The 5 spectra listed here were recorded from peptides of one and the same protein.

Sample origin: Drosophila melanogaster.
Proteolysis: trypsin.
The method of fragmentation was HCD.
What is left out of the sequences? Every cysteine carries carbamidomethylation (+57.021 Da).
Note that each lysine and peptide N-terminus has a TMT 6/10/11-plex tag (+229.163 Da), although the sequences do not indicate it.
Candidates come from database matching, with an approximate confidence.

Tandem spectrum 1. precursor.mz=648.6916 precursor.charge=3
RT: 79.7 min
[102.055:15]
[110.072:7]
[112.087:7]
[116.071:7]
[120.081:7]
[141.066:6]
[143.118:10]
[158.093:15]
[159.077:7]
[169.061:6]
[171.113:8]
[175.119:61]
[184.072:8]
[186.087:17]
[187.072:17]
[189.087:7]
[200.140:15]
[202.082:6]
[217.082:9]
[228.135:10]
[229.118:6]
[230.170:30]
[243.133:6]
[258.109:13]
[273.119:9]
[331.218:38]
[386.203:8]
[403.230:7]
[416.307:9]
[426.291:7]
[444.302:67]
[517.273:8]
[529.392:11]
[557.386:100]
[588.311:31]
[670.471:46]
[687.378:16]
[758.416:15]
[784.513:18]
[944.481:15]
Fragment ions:
- 175.119: y1 +R
- 403.230: y3 +LD
- 517.273: y4 +N
- 588.311: y5 +A
- 687.378: y6 +V
- 758.416: y7 +A
- 944.481: y9 +GE
- 331.218: b1 +T
- 444.302: b2 +I
- 557.386: b3 +L
- 670.471: b4 +L
- 784.513: b5 +N
- 158.093: y1-NH3
- 273.119: y2-NH3
- 386.203: y3-NH3
- 426.291: b2-H2O
- 416.307: a2
- 529.392: a3
- 143.118: AV-CO internal
- 159.077: EG-CO internal
- 169.061: EG-H2O internal
- 171.113: AV internal
- 184.072: NS-H2O internal
- 186.087: AN internal
- 187.072: EG internal
- 189.087: SE-CO internal
- 200.140: LN-CO internal
- 202.082: NS internal
- 217.082: SE internal
- 228.135: LN internal
- 229.118: LD internal
- 258.109: GEA internal
- 102.055: imm E
- 112.087: imm R-NH3
- 230.170: tag ion
Proposed peptide: TILLNSEGEAVANLDR (0.99)

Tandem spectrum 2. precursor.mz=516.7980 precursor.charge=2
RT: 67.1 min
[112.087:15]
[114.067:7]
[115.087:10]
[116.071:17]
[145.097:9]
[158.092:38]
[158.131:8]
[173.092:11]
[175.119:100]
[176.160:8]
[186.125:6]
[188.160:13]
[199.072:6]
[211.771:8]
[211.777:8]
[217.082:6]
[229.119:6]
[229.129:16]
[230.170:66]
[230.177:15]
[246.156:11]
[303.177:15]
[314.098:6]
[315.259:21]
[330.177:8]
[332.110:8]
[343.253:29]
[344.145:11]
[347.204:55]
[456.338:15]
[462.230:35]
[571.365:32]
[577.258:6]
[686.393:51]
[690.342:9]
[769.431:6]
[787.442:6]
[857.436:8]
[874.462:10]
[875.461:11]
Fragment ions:
- 175.119: y1 +R
- 246.156: y2 +A
- 347.204: y3 +T
- 462.230: y4 +D
- 577.258: y5 +D
- 690.342: y6 +L
- 343.253: b1 +L
- 456.338: b2 +L
- 571.365: b3 +D
- 686.393: b4 +D
- 787.442: b5 +T
- 158.092: y1-NH3
- 229.129: y2-NH3
- 330.177: y3-NH3
- 769.431: b5-H2O
- 315.259: a1
- 145.097: TA-CO internal
- 173.092: TA internal
- 199.072: DT-H2O internal
- 217.082: DT internal
- 229.119: LD internal
- 314.098: DDT-H2O internal
- 332.110: DDT internal
- 344.145: LDD internal
- 112.087: imm R-NH3
- 230.170: tag ion
Proposed peptide: LLDDTAR (0.99)

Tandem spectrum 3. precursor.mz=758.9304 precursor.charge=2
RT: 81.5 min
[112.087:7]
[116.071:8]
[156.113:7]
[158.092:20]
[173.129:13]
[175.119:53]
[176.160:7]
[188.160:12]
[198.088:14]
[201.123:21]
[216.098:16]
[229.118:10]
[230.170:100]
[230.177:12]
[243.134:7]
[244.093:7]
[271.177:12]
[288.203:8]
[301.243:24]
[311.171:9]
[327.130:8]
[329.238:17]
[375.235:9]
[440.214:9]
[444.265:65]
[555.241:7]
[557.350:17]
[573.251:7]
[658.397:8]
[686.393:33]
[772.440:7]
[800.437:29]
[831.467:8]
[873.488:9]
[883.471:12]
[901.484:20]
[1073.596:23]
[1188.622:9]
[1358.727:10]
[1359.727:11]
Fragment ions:
- 175.119: y1 +R
- 288.203: y2 +L
- 375.235: y3 +S
- 831.467: y7
- 1073.596: y9 +LE
- 1188.622: y10 +D
- 329.238: b1 +V
- 444.265: b2 +D
- 557.350: b3 +L
- 686.393: b4 +E
- 800.437: b5 +N
- 901.484: b6 +T
- 158.092: y1-NH3
- 271.177: y2-NH3
- 883.471: b6-H2O
- 301.243: a1
- 658.397: a4
- 772.440: a5
- 873.488: a6
- 173.129: SL-CO internal
- 198.088: NT-H2O internal
- 201.123: SL internal
- 216.098: NT internal
- 229.118: DL internal
- 243.134: LE internal
- 244.093: EN internal
- 112.087: imm R-NH3
- 230.170: tag ion
Proposed peptide: VDLENTIQSLR (0.99)

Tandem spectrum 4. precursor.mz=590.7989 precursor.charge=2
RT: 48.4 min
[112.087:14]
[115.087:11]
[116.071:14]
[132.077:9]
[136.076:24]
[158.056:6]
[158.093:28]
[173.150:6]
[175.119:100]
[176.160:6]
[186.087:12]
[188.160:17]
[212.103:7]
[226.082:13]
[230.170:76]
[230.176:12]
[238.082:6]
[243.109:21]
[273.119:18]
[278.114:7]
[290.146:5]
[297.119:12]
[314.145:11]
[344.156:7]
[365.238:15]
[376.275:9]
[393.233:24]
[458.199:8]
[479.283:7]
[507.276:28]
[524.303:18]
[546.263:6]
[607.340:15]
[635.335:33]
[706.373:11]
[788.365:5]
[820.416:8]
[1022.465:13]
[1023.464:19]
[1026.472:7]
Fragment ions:
- 175.119: y1 +R
- 290.146: y2 +D
- 546.263: y5 +ANA
- 788.365: y7 +NQ
- 393.233: b1 +Y
- 507.276: b2 +N
- 635.335: b3 +Q
- 706.373: b4 +A
- 820.416: b5 +N
- 158.093: y1-NH3
- 273.119: y2-NH3
- 344.156: y3-NH3
- 458.199: y4-NH3
- 365.238: a1
- 479.283: a2
- 607.340: a3
- 186.087: AN internal
- 243.109: NQ internal
- 314.145: NQA internal
- 112.087: imm R-NH3
- 136.076: imm Y
- 230.170: tag ion
Proposed peptide: YNQANADR (0.99)

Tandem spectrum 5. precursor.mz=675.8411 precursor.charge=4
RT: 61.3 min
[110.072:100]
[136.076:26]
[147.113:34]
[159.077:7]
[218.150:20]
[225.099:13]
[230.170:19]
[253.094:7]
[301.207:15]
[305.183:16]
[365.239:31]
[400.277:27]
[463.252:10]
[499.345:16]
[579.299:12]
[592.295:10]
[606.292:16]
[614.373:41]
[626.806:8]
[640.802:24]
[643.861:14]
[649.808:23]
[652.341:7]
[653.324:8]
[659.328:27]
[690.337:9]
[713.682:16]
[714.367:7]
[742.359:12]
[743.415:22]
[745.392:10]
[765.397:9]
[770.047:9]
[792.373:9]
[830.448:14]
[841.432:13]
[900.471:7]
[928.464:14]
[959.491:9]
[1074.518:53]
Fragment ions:
- 652.341: y10++
- 745.392: y12++ +SV
- 653.324: y16+++
- 301.207: b1 +A
- 400.277: b2 +V
- 499.345: b3 +V
- 614.373: b4 +D
- 743.415: b5 +E
- 830.448: b6 +S
- 959.491: b7 +E
- 1074.518: b8 +D
- 606.292: b9++ +H
- 649.808: b10++ +S
- 792.373: b13++ +VAD
- 640.802: b10-H2O++
- 690.337: b11-H2O++
- 159.077: SA internal
- 225.099: HS internal
- 253.094: DH internal
- 110.072: imm H
- 136.076: imm Y
- 230.170: tag ion
Proposed peptide: AVVDESEDHSVADYYVSASAK (0.99)

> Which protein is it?
Lamin Dm0 (Lam, P08928).

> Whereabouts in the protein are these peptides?
LLDDTAR (114-120), YNQANADR (171-178), VDLENTIQSLR (214-224), AVVDESEDHSVADYYVSASAK (450-470), TILLNSEGEAVANLDR (561-576).

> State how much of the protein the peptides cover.
63/622 residues (10%).